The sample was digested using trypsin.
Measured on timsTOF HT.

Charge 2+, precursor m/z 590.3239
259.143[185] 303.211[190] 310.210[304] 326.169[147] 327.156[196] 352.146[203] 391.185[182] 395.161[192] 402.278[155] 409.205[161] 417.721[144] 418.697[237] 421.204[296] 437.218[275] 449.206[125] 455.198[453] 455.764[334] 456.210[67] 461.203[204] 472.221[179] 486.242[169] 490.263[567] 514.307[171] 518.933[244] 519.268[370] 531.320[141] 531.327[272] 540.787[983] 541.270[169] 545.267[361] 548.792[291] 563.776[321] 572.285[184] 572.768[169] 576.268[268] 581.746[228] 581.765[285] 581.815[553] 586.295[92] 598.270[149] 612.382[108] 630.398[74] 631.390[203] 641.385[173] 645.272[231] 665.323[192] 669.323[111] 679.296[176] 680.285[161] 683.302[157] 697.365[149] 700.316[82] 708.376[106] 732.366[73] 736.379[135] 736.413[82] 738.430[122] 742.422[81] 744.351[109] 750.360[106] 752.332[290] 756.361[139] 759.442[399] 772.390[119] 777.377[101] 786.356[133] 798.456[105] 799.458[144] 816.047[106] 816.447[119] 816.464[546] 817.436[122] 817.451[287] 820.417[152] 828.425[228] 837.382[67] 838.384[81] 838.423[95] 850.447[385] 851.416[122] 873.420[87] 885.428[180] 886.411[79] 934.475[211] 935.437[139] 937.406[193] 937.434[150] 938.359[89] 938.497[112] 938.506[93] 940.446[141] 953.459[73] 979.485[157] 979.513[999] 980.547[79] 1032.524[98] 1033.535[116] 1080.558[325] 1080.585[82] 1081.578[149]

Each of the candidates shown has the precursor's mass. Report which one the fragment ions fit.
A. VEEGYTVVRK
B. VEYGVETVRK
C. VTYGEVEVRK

VTYGEVEVRK, labeled C.

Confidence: very high, 99%
Matched peaks: {"303.211": "y2", "402.278": "y3", "531.327": "y4", "630.398": "y5", "759.442": "y6", "816.464": "y7", "979.513": "y8", "490.263": "y8^2", "1080.558": "y9", "540.787": "y9^2", "421.204": "b4", "1033.535": "b9", "514.307": "y4-17", "612.382": "y5-18", "742.422": "y6-17", "798.456": "y7-18", "581.815": "p-17^2"}